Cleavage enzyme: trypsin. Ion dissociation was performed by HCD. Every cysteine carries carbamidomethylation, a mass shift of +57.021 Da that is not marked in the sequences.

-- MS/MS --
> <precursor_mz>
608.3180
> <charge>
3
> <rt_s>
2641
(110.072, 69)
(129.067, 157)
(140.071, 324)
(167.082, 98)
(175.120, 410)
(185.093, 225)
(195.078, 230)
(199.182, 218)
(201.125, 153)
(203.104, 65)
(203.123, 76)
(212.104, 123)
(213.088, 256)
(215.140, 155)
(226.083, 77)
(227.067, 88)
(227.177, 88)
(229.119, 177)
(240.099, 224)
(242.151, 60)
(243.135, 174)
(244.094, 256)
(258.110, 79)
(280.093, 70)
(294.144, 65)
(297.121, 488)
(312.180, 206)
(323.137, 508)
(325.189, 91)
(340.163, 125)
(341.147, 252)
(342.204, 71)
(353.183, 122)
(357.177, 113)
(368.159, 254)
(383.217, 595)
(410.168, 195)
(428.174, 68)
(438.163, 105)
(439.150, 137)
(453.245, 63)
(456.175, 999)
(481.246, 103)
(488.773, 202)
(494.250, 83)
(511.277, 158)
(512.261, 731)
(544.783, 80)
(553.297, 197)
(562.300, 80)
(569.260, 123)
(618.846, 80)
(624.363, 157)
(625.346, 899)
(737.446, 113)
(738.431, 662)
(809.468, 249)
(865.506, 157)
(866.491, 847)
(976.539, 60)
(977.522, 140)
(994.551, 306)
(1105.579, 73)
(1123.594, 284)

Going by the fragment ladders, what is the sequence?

Precursor m/z 608.3180, charge 3+, neutral mass 1821.932 Da.

Reading the y ions from the C-terminus, with water plus a proton (19.018) as the start:
y1 175.120: +156.102 = R
y2 312.180: +137.060 = H
y3 383.217: +71.037 = A
y4 512.261: +129.044 = possibly E
y5 625.346: +113.085 = L/I
y6 738.431: +113.085 = L/I
y7 809.468: +71.037 = A
y8 866.491: +57.023 = G
y9 994.551: +128.060 = Q
y10 1123.594: +129.043 = E
How far from the last y ion to MH+? 699.35 = a gap, left open

Putting the steps together: <699.35>EQGALL<129.044>AHR. This is not a full sequence. L is written for L/I.

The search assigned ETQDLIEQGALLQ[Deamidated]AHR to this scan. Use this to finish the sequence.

ETQDLI weighs 699.344, for the gap of 699.35.
Q[Deamidated] weighs 129.043, for the gap of 129.044.
Its calculated mass is 1821.922 Da, and the precursor gives 1821.932.

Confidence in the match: 0.99
Peak labels: y1 at 175.120 | y2 at 312.180 | y3 at 383.217 | y4 at 512.261 | y5 at 625.346 | y6 at 738.431 | y7 at 809.468 | y8 at 866.491 | y9 at 994.551 | y10 at 1123.594 | y10^2 at 562.300 | y11^2 at 618.846 | y4-18 at 494.250 | y9-17 at 977.522 | y10-18 at 1105.579 | y10-18^2 at 553.297 | b2-18 at 213.088 | b3-18 at 341.147 | b4-18 at 456.175 | b5-18 at 569.260 | a2 at 203.104 | GA internal at 129.067 | LI-28 internal at 199.182 | DL-28 internal at 201.125 | IE-28 internal at 215.140 | LI internal at 227.177 | DL internal at 229.119 | EQ-18 internal at 240.099 | GAL internal at 242.151 | IE internal at 243.135 | QD internal at 244.094 | EQ internal at 258.110 | DLI internal at 342.204 | QDL internal at 357.177 | Imm-H at 110.072